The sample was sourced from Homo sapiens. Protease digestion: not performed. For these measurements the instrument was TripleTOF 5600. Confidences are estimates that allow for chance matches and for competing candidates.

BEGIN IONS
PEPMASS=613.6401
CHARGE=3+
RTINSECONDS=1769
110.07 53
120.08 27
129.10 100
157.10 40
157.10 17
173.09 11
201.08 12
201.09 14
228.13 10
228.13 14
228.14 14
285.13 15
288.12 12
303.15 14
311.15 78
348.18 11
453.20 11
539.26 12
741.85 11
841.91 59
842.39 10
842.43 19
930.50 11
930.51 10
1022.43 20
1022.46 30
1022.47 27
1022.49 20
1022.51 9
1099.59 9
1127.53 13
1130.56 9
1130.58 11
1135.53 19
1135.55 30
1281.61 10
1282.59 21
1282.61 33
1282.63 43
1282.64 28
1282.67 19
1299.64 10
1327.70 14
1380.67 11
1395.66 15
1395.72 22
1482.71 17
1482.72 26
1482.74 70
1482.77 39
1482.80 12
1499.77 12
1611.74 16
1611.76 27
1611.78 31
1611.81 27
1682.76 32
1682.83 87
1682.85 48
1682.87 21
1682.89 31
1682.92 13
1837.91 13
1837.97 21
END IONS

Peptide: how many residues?
The peptide has 16 residues.

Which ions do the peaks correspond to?
129.10 = a2; 1682.83 = y14; 1482.74 = y12; 841.91 = y14++; 110.07 = immonium H; 157.10 = b2; 1282.61 = y10; 1611.78 = y13; 1135.55 = y9; 1022.47 = y8; 1395.72 = y11; 842.43 = b15++; 228.13 = b3; 303.15 = y2; 288.12 = AES internal

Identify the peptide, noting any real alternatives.
1) GVAESLFLPRTDYSFH | firm

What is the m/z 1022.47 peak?
m/z 1022.47, ion y8, the last 8 residues (PRTDYSFH), charge 1+.

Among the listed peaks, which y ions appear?
y2, y8, y9, y10, y11, y12, y13 and y14.

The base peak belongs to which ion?
m/z 129.10: a2, the first 2 residues (GV), charge 1+, minus CO.

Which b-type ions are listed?
b2, b3 and b15.